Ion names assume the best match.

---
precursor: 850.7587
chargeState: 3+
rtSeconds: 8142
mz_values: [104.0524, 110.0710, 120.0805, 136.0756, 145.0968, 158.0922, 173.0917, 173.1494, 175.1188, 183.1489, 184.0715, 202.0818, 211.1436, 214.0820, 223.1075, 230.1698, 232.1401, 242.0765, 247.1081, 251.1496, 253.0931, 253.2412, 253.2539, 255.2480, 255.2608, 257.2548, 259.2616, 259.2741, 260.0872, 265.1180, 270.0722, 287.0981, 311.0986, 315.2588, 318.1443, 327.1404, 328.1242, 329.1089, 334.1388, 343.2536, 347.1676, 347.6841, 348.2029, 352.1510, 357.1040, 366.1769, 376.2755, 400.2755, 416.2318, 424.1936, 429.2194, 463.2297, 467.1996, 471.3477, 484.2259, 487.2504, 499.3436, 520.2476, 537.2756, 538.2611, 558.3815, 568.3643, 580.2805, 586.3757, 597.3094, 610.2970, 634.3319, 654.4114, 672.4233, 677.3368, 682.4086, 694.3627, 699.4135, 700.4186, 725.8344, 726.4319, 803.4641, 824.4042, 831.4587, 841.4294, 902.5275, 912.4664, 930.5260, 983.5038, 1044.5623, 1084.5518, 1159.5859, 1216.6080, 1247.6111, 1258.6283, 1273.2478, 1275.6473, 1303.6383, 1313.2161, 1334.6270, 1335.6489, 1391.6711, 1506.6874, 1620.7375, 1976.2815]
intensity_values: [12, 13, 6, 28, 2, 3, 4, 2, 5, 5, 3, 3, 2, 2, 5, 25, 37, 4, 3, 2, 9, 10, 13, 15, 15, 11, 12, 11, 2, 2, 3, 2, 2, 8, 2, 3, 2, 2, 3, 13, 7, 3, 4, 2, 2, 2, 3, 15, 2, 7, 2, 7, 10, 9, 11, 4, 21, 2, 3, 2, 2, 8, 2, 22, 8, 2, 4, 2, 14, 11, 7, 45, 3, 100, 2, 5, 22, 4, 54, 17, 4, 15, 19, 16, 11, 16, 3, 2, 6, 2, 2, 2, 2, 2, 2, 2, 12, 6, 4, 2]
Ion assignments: 175.1188: y1+ +R, 232.1401: y2+ +G, 347.1676: y3+ +D, 484.2259: y4+ +H, 597.3094: y5+ +L, 694.3627: y6+ +P, 347.6841: y6++, 841.4294: y7+ +F, 912.4664: y8+ +A, 983.5038: y9+ +A, 1084.5518: y10+ +T, 1247.6111: y11+ +Y, 1391.6711: y13+ +GS, 1506.6874: y14+ +N(deam), 1620.7375: y15+ +N, 343.2536: b1+ +(tmt)-I, 400.2755: b2+ +G, 499.3436: b3+ +V, 586.3757: b4+ +S, 700.4186: b5+ +N, 831.4587: b6+ +M, 930.5260: b7+ +V, 1044.5623: b8+ +N, 1159.5859: b9+ +N(deam), 1216.6080: b10+ +G, 1303.6383: b11+ +S, 158.0922: y1-NH3+, 467.1996: y4-NH3+, 580.2805: y5-NH3+, 677.3368: y6-NH3+, 824.4042: y7-NH3+, 568.3643: b4-H2O+, 682.4086: b5-H2O+, 315.2588: a1+, 471.3477: a3+, 558.3815: a4+, 672.4233: a5+, 803.4641: a6+, 902.5275: a7+, 1275.6473: a11+, 145.0968: internal-TA-CO, 173.0917: internal-TA, 183.1489: internal-PL-CO, 184.0715: internal-SN-H2O, 202.0818: internal-SN, 211.1436: internal-PL, 242.0765: internal-N(deam)GS-H2O, 247.1081: internal-YT-H2O, 251.1496: internal-LH, 253.0931: internal-HD, 260.0872: internal-N(deam)GS, 265.1180: internal-YT, 287.0981: internal-NN(deam)G, 334.1388: internal-SYT-H2O, 348.2029: internal-PLH, 352.1510: internal-SYT, 366.1769: internal-LHD, 463.2297: internal-PLHD, 520.2476: internal-PLHDG, 104.0524: imm M, 110.0710: imm H, 120.0805: imm F, 136.0756: imm Y, 230.1698: intact tag
Candidate: (tmt)-IGVSNMVNN(deam)GSYTAAFPLHDGR - confident, 99%
Theoretical neutral mass: 2549.2536 Da | Intensity explained: 82% | Protein: Anoctamin (MGAL_10B007630, A0A8B6D6T7) | Residues the ladder does not order: none

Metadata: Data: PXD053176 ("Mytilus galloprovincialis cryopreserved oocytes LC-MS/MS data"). Sample origin: Mytilus galloprovincialis. Enzymatic digestion was performed using trypsin. These spectra were measured on LTQ Orbitrap Elite.